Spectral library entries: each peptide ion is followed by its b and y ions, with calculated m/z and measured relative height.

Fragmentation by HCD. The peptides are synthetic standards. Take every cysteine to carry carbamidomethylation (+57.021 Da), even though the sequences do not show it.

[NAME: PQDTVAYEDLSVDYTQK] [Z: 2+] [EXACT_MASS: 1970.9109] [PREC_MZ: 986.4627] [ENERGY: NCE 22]
147.113=6.0 = y1+
226.119=29.0 = b2+
341.146=41.0 = b3+
376.219=16.0 = y3+
442.193=22.0 = b4+
539.282=25.0 = y4+
541.262=55.0 = b5+
612.299=35.0 = b6+
654.309=30.0 = y5+
753.378=7.0 = y6+
775.362=22.0 = b7+
840.410=40.0 = y7+
904.405=20.0 = b8+
953.494=18.0 = y8+
1019.432=18.0 = b9+
1068.521=20.0 = y9+
1132.516=7.0 = b10+
1197.563=51.0 = y10+
1360.627=53.0 = y11+
1431.664=100.0 = y12+
1433.643=25.0 = b13+
1530.732=15.0 = y13+
1631.780=7.0 = y14+
1746.807=29.0 = y15+

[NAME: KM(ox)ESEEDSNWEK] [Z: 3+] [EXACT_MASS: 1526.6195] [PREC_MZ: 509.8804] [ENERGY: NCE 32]
147.113=32.0 = y1+
246.610=1.0 = b4++
276.155=20.0 = y2+
311.131=3.0 = b5++
332.158=4.0 = y5++
405.180=26.0 = b3+
462.235=43.0 = y3+
492.212=40.0 = b4+
576.278=40.0 = y4+
621.255=83.0 = b5+
663.310=82.0 = y5+
750.297=17.0 = b6+
778.337=100.0 = y6+
865.324=13.0 = b7+
907.379=28.0 = y7+
1066.399=5.0 = b9+
1252.496=1.0 = y10+

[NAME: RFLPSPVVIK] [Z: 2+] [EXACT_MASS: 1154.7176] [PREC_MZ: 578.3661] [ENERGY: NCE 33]
147.113=61.0 = y1+
260.197=46.0 = y2+
349.703=13.0 = b6++
359.265=11.0 = y3+
399.237=8.0 = b7++
417.261=5.0 = b3+
448.771=6.0 = b8++
601.346=45.0 = b5+
797.467=98.0 = b7+
896.535=100.0 = b8+
1009.619=25.0 = b9+

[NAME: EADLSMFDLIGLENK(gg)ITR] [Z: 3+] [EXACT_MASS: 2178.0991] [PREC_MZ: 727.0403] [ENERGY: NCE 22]
175.119=3.0 = y1+
201.087=8.0 = b2+
276.167=4.0 = y2+
316.114=12.0 = b3+
373.219=1.0 = y5++
389.251=3.0 = y3+
429.198=5.0 = b4+
437.741=2.0 = y6++
494.283=3.0 = y7++
516.230=3.0 = b5+
522.793=12.0 = y8++
579.336=5.0 = y9++
631.389=1.0 = y4+
635.878=4.0 = y10++
647.271=1.0 = b6+
693.391=13.0 = y11++
745.432=4.0 = y5+
766.925=43.0 = y12++
832.445=52.0 = y13++
874.474=6.0 = y6+
875.961=100.0 = y14++
932.503=9.0 = y15++
987.558=2.0 = y7+
990.017=18.0 = y16++
1022.450=1.0 = b9+
1025.536=2.0 = y17++
1044.580=14.0 = y8+
1157.664=3.0 = y9+

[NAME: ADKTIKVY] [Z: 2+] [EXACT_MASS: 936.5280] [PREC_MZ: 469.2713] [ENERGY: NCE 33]
182.081=100.0 = y1+
187.071=13.0 = b2+
281.150=22.0 = y2+
315.166=10.0 = b3+
376.239=19.0 = y6++
378.734=23.0 = b7++
409.245=20.0 = y3+
416.214=20.0 = b4+
433.753=14.0 = y7++
522.329=9.0 = y4+
529.298=20.0 = b5+
623.376=15.0 = y5+
657.393=14.0 = b6+
751.471=7.0 = y6+
756.461=13.0 = b7+
866.498=2.0 = y7+

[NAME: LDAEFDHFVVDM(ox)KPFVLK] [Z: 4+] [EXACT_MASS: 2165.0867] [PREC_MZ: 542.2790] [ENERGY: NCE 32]
147.113=40.0 = y1+
229.118=61.0 = b2+
260.197=23.0 = y2+
300.155=7.0 = b3+
302.197=6.0 = y5++
359.265=6.0 = y3+
366.244=4.0 = y6++
429.198=2.0 = b4+
439.762=57.0 = y7++
492.607=4.0 = y12+++
497.276=9.0 = y8++
506.334=5.0 = y4+
530.950=2.0 = y13+++
546.810=10.0 = y9++
579.973=11.0 = y14+++
596.344=9.0 = y10++
603.386=100.0 = y5+
622.987=9.0 = y15+++
636.306=7.0 = b16+++
646.666=28.0 = y16+++
669.878=8.0 = y11++
685.008=26.0 = y17+++
731.481=10.0 = y6+
738.408=13.0 = y12++
795.921=10.0 = y13++
828.352=1.0 = b7+
869.455=24.0 = y14++
878.517=7.0 = y7+
933.977=12.0 = y15++
975.421=2.0 = b8+
993.544=13.0 = y8+
1074.489=2.0 = b9+
1092.612=7.0 = y9+
1191.681=4.0 = y10+
1338.749=2.0 = y11+

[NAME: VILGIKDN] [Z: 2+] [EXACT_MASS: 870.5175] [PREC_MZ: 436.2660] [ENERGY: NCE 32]
213.160=67.0 = b2+
376.183=95.0 = y3+
489.267=21.0 = y4+
546.288=66.0 = y5+
659.372=100.0 = y6+
772.456=6.0 = y7+

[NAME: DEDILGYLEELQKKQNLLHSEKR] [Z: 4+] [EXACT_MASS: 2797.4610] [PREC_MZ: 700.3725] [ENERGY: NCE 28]
175.119=5.5 = y1+
245.077=22.0 = b2+
303.214=6.6 = y2+
328.677=1.1 = y5++
360.104=59.3 = b3+
473.188=20.9 = b4+
519.289=2.2 = y4+
584.336=1.1 = y14+++
586.272=5.5 = b5+
626.860=2.2 = y10++
627.350=4.4 = y15+++
656.347=4.4 = y5+
665.044=12.1 = y16+++
690.907=3.3 = y11++
719.399=14.3 = y17+++
738.406=100.0 = y18+++
754.936=2.2 = y12++
769.432=2.2 = y6+
776.101=85.7 = y19+++
811.478=3.3 = y13++
813.795=11.0 = y20+++
852.138=26.4 = y21+++
876.000=3.3 = y14++
940.521=5.5 = y15++
997.063=4.4 = y16++
1107.105=4.4 = y18++
1163.647=1.1 = y19++

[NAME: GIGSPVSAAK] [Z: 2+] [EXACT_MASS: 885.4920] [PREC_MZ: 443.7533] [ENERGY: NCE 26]
147.113=1.0 = y1+
171.113=29.0 = b2+
218.150=2.0 = y2+
228.134=7.0 = b3+
286.674=8.0 = y6++
289.187=2.0 = y3+
315.166=10.0 = b4+
330.190=2.0 = y7++
376.219=5.0 = y4+
475.287=1.0 = y5+
572.340=42.0 = y6+
659.372=7.0 = y7+
716.394=100.0 = y8+